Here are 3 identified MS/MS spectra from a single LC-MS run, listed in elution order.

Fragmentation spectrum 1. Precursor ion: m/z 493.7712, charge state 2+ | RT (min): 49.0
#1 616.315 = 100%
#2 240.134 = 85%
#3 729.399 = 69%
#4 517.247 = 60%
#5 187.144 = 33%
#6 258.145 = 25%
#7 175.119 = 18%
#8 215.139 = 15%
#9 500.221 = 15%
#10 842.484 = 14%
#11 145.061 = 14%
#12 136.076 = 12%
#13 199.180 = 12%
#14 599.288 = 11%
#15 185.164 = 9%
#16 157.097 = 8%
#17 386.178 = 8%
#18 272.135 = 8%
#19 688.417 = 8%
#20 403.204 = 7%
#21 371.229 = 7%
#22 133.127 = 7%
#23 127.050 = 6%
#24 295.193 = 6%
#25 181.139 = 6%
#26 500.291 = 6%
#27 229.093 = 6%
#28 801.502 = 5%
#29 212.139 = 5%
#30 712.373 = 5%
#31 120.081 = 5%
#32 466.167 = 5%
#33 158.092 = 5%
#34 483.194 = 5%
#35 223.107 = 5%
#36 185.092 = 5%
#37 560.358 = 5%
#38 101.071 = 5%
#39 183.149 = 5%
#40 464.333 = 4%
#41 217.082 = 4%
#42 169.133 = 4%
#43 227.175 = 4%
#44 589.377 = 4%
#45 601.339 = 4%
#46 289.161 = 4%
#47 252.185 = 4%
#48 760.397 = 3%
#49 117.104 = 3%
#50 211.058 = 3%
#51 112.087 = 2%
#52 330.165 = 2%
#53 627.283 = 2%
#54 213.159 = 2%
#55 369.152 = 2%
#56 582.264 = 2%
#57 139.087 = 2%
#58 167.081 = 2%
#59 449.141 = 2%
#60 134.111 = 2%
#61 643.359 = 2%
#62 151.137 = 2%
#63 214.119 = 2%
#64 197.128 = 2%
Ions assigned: [(175.119, "y1"), (289.161, "y2"), (403.204, "y3"), (517.247, "y4"), (616.315, "y5"), (729.399, "y6"), (842.484, "y7"), (145.061, "b1"), (258.145, "b2"), (371.229, "b3"), (158.092, "y1-NH3"), (272.135, "y2-NH3"), (386.178, "y3-NH3"), (500.221, "y4-NH3"), (599.288, "y5-NH3"), (712.373, "y6-NH3"), (240.134, "b2-H2O"), (185.164, "LV-CO internal"), (199.180, "LL-CO internal"), (213.159, "LV internal"), (214.119, "VN internal"), (227.175, "LL internal"), (229.093, "NN internal"), (112.087, "imm. R-NH3")]
Sequence: (+43.01)-TLLVNNNR - high
Monoisotopic mass: 985.5305 Da | Intensity explained: 70% | Source protein: U2 small nuclear ribonucleoprotein A' (SNRPA1, P09661) | Protein positions: 68-75 | Taxon: Homo sapiens

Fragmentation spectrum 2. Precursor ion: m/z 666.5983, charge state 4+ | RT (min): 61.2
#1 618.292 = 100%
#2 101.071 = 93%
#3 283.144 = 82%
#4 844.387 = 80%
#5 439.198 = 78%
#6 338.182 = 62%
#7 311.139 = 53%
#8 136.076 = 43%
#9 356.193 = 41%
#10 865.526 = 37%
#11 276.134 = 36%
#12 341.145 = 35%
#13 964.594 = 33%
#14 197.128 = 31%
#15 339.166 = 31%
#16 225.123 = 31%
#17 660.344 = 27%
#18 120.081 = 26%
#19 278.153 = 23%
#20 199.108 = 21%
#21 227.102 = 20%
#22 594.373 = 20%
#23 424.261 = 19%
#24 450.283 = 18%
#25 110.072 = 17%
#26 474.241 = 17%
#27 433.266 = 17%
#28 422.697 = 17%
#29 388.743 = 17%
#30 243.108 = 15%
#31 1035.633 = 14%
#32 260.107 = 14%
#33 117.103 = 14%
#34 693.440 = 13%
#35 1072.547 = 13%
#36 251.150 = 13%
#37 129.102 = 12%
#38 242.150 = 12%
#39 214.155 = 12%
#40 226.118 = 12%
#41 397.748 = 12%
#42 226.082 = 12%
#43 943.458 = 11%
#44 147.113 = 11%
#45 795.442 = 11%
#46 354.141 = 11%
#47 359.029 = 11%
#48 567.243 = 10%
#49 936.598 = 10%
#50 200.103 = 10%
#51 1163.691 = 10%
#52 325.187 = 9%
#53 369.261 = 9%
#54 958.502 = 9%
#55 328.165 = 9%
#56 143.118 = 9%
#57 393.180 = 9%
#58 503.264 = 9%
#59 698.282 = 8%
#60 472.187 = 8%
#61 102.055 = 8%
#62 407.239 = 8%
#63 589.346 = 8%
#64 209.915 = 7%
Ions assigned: [(147.113, "y1"), (278.153, "y2"), (393.180, "y3"), (618.292, "y5"), (844.387, "y7"), (422.697, "y7++"), (943.458, "y8"), (369.261, "b3"), (594.373, "b5"), (693.440, "b6"), (397.748, "b7++"), (865.526, "b8"), (433.266, "b8++"), (964.594, "b9"), (1035.633, "b10"), (1163.691, "b11"), (129.102, "y1-H2O"), (388.743, "b7-H2O++"), (424.261, "b8-H2O++"), (936.598, "a9"), (242.150, "AVA internal"), (325.187, "PQV internal"), (328.165, "AQQ internal"), (341.145, "PQD internal"), (472.187, "PQDM internal"), (567.243, "PEPQD internal"), (698.282, "PEPQDM internal"), (101.071, "imm. Q"), (102.055, "imm. E")]
Sequence: VLRPQVTAVAQQNQGEVPEPQDMK selected as M+1 - fairly high
Monoisotopic mass: 2661.3544 Da | Intensity explained: 45% | Source protein: Cytoplasmic dynein 1 heavy chain 1 (DYNC1H1, Q14204) | Protein positions: 483-506 | Taxon: Homo sapiens

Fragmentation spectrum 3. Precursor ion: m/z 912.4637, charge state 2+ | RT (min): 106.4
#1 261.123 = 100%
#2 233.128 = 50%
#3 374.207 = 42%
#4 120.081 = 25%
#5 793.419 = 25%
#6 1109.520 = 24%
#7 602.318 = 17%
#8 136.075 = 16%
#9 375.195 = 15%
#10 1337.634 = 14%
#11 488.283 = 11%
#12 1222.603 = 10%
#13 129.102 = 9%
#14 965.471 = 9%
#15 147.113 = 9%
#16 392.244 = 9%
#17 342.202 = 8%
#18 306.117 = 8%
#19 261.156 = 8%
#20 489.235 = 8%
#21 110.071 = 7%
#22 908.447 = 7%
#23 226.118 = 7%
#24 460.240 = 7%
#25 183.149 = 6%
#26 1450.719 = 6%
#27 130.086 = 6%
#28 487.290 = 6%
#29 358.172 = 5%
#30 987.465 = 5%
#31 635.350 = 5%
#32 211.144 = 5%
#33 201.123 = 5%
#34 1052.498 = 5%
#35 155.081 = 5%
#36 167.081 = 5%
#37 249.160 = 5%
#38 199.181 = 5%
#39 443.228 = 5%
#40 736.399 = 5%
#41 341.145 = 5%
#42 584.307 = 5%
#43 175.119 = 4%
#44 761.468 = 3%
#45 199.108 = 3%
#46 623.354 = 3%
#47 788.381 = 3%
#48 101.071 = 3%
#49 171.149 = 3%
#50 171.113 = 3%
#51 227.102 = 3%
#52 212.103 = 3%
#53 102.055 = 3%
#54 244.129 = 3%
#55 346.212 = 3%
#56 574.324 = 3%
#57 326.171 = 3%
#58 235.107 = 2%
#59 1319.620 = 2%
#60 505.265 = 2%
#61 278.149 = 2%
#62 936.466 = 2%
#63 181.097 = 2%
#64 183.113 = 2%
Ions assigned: [(147.113, "y1"), (261.156, "y2"), (375.195, "y3"), (488.283, "y4"), (635.350, "y5"), (736.399, "y6"), (793.419, "y7"), (908.447, "y8"), (965.471, "y9"), (1052.498, "y10"), (1109.520, "y11"), (1222.603, "y12"), (1337.634, "y13"), (1450.719, "y14"), (261.123, "b2"), (374.207, "b3"), (487.290, "b4"), (602.318, "b5"), (129.102, "y1-H2O"), (130.086, "y1-NH3"), (244.129, "y2-NH3"), (358.172, "y3-NH3"), (584.307, "b5-H2O"), (1319.620, "b13-NH3"), (233.128, "a2"), (346.212, "a3"), (574.324, "a5"), (171.113, "LG internal"), (342.202, "IID internal"), (505.265, "YIID internal"), (120.081, "imm. F"), (136.075, "imm. Y")]
Sequence: PYIIDLGSGN(+0.98)GTFLNNK - high
Monoisotopic mass: 1822.9101 Da | Intensity explained: 77% | Source protein: Smad nuclear-interacting protein 1 (SNIP1, Q8TAD8) | Protein positions: 326-342 | Taxon: Homo sapiens

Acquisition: Species: Homo sapiens. The study maps site-specific nuclear protein phosphorylation in resting T lymphocytes and in T lymphocytes stimulated with IL-2 for five minutes. SILAC labelling mixes both states in every run, and phosphopeptides were enriched with TiO2. The experiment was done in three biological replicates, each fractionated into several runs. Recorded for this sample: material: T lymphocyte nuclei; extract: TiO2 phosphopeptide enrichment; silac mix: resting vs IL-2 stimulated 5 min. The protease used was trypsin. Acquired with HCD fragmentation.